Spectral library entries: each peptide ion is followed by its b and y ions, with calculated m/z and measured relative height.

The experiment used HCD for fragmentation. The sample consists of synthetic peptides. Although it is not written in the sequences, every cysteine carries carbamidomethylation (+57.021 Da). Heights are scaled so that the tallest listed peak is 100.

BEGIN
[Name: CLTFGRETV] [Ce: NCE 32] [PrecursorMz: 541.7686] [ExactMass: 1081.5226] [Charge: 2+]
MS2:
965.451 / 1% <b8>, 922.499 / 8% <y8>, 864.403 / 1% <b7>, 809.415 / 100% <y7>, 735.361 / 1% <b6>, 708.367 / 34% <y6>, 561.299 / 20% <y5>, 504.278 / 1% <y4>,
483.229 / 1% <b8^2>, 432.705 / 1% <b7^2>, 375.170 / 10% <b3>, 274.122 / 16% <b2>, 219.134 / 2% <y2>, 118.086 / 2% <y1>
END

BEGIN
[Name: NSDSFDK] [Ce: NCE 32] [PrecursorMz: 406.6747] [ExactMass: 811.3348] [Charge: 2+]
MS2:
698.299 / 37% <y6>, 611.267 / 37% <y5>, 496.240 / 93% <y4>, 409.208 / 51% <y3>, 262.140 / 100% <y2>, 202.082 / 15% <b2>, 147.113 / 75% <y1>
END

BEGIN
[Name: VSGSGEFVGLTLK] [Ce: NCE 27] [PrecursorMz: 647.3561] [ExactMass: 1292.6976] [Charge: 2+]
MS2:
1194.636 / 54% <y12>, 1107.604 / 100% <y11>, 1050.583 / 26% <y10>, 1034.515 / 1% <b11>, 963.551 / 55% <y9>, 933.468 / 3% <b10>, 906.529 / 21% <y8>, 777.487 / 59% <y7>,
763.362 / 6% <b8>, 664.294 / 10% <b7>, 630.419 / 32% <y6>, 597.822 / 27% <y12^2>, 554.306 / 7% <y11^2>, 531.350 / 54% <y5>, 525.795 / 4% <y10^2>, 517.225 / 7% <b6>,
482.279 / 1% <y9^2>, 474.329 / 6% <y4>, 388.183 / 3% <b5>, 361.245 / 25% <y3>, 331.161 / 11% <b4>, 260.197 / 9% <y2>, 244.129 / 4% <b3>, 187.108 / 55% <b2>,
147.113 / 9% <y1>
END

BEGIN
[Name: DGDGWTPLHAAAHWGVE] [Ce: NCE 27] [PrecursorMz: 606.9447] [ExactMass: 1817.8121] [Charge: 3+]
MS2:
840.400 / 8% <y8>, 823.889 / 29% <y15^2>, 766.376 / 64% <y14^2>, 737.865 / 28% <y13^2>, 644.825 / 100% <y12^2>, 632.231 / 5% <b6>, 594.301 / 79% <y11^2>, 545.775 / 5% <y10^2>,
531.183 / 6% <b5>, 490.230 / 13% <y4>, 489.233 / 9% <y9^2>, 345.104 / 10% <b4>, 288.083 / 26% <b3>, 247.129 / 12% <y2>, 173.056 / 27% <b2>, 148.060 / 88% <y1>
END

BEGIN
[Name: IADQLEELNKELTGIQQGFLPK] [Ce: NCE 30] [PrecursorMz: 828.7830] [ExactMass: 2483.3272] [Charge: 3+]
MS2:
1396.732 / 10% <b12>, 1330.737 / 10% <y12>, 1283.648 / 20% <b11>, 1201.694 / 20% <y11>, 1186.129 / 25% <y21^2>, 1150.610 / 35% <y20^2>, 1093.097 / 10% <y19^2>, 1088.610 / 60% <y10>,
1029.068 / 30% <y18^2>, 1026.510 / 8% <b9>, 987.562 / 58% <y9>, 972.525 / 52% <y17^2>, 930.541 / 18% <y8>, 908.004 / 8% <y16^2>, 843.483 / 9% <y15^2>, 817.457 / 52% <y7>,
799.383 / 9% <b7>, 786.941 / 13% <y14^2>, 777.904 / 7% <b14^2>, 729.919 / 5% <y13^2>, 689.398 / 23% <y6>, 670.341 / 12% <b6>, 642.328 / 20% <b11^2>, 561.340 / 16% <y5>,
544.809 / 8% <y10^2>, 541.298 / 16% <b5>, 428.214 / 33% <b4>, 357.250 / 26% <y3>, 300.155 / 16% <b3>, 244.166 / 100% <y2>, 185.128 / 39% <b2>, 147.113 / 7% <y1>
END